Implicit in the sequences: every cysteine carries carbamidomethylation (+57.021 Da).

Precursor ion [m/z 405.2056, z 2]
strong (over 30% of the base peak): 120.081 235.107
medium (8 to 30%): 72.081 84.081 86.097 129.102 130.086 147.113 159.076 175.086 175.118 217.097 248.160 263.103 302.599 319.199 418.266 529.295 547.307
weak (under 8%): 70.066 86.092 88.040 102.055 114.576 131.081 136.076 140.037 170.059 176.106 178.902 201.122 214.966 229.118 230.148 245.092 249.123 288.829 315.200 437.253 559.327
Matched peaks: 235.107 (a2), 120.081 (imm F), 248.160 (y2), 129.102 (y1-18), 547.307 (y5), 147.113 (y1), 319.199 (y3), 418.266 (y4), 72.081 (imm V), 84.081 (imm K-17), 130.086 (y1-17), 529.295 (y5-18), 263.103 (b2), 230.148 (y2-18), 88.040 (a1), 201.122 (y4-17^2), 229.118 (int EV), 102.055 (imm E), 245.092 (b2-18)
ID: DFEVATK
Assignment confidence: confident, 99%
Mods: none; Molecular formula: C36H56N8O13; Theoretical neutral mass: 808.3967 Da; Precursor error: -0.0 ppm; Matched intensity: 70%; Species: Aspergillus brasiliensis; Observed mass: 808.397 Da

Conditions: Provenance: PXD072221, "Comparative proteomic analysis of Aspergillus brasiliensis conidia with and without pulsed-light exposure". Sample: Aspergillus brasiliensis CBS 101740. Sample details: strain: CBS 101740; material: conidia; treatment: untreated control; dose: 0 J/cm2. The sample was digested using trypsin. Data were collected on Q Exactive HF.